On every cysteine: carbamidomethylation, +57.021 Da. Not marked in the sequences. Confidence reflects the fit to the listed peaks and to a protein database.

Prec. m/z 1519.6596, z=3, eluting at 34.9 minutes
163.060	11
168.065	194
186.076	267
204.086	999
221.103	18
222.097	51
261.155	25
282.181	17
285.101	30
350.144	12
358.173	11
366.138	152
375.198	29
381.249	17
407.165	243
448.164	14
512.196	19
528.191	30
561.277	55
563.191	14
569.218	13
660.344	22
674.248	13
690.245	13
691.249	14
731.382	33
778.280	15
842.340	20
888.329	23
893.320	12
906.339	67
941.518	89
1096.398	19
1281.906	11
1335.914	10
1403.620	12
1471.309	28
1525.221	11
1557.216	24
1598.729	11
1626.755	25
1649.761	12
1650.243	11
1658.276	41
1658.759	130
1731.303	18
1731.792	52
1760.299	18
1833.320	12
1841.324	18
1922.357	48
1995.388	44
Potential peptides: not identified
Neutral mass: 4555.957 Da

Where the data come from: Protease for the digest: trypsin. Ions fragmented via HCD.